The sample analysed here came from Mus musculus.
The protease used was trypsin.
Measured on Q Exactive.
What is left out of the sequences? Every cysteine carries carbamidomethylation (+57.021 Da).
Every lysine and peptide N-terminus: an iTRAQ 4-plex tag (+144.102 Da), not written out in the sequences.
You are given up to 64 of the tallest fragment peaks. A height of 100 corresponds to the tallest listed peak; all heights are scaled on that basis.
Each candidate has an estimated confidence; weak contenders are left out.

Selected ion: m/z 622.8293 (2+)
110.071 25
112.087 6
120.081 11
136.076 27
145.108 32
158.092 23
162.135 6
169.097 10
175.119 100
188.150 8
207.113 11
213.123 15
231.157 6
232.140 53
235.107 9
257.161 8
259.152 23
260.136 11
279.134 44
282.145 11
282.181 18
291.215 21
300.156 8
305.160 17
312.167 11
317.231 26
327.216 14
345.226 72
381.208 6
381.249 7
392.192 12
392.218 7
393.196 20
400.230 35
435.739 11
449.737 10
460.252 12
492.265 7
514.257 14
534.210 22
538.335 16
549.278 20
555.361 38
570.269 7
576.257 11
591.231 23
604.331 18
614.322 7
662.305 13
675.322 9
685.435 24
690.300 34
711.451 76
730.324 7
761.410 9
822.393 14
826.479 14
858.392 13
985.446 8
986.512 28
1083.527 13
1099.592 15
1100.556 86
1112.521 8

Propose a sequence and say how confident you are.
NCDGVPALVR - almost certain, 99%

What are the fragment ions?
175.12 y1, 555.36 y5, 711.45 y7, 826.48 y8, 986.51 y9, 259.15 b1, 534.21 b3, 591.23 b4, 690.30 b5, 858.39 b7, 158.09 y1-NH3, 257.16 y2-NH3, 538.34 y5-NH3, 231.16 a1, 662.31 a5, 614.32 precursor-NH3++, 282.18 internal-PAL, 381.25 internal-VPAL, 112.09 imm R-NH3, 145.11 cleaved tag